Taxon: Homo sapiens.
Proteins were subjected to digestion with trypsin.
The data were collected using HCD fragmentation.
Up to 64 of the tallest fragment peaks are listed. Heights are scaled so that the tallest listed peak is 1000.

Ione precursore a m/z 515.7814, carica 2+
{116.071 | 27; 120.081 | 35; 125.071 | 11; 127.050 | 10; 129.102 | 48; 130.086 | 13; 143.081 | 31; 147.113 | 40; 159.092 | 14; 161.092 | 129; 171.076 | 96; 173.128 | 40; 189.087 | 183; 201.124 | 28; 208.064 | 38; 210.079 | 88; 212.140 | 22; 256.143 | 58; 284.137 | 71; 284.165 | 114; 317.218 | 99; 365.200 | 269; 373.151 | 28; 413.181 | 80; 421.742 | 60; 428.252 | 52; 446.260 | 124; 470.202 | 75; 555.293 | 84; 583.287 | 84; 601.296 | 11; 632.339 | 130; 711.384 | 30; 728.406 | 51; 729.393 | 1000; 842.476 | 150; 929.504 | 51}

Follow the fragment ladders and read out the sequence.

Precursor: m/z 515.7814; charge: 2+; neutral mass: 1029.548 Da.

We read the y series from the C-terminus, starting from water plus a proton (19.018):
y1 147.113: +128.095 = K
y3 317.218: +170.105 = a gap consistent with A + V, or G + L/I
y4 446.260: +129.042 = maybe E
y5 632.339: +186.079 = W
y6 729.393: +97.054 = P
y7 842.476: +113.083 = L/I
y8 929.504: +87.028 = S
Last y -> MH+ (whole peptide): 101.05 = T

That gives TSLPW(129.042 Da)(170.105 Da)K; these steps do not settle the rest. Each L may be isoleucine.

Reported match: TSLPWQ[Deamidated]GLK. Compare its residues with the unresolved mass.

129.042: Q[Deamidated], 129.043 by calculation
170.105: GL, 170.106 by calculation
Total: 1029.549 Da calculated, 1029.548 Da from the precursor.

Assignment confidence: 99%
Interpreted peaks: 129.102 -> y1-H2O, 130.086 -> y1-NH3, 147.113 -> y1, 159.092 -> imm W, 161.092 -> a2, 171.076 -> b2-H2O, 173.128 -> internal SL-CO, 189.087 -> b2, 201.124 -> internal SL, 256.143 -> internal PW-CO, 284.137 -> internal PW, 317.218 -> y3, 365.200 -> y6++, 373.151 -> internal WQ[Deamidated]G, 413.181 -> internal PWQ[Deamidated], 421.742 -> y7++, 428.252 -> y4-H2O, 446.260 -> y4, 470.202 -> internal PWQ[Deamidated]G, 583.287 -> internal PWQ[Deamidated]GL, 632.339 -> y5, 729.393 -> y6, 842.476 -> y7, 929.504 -> y8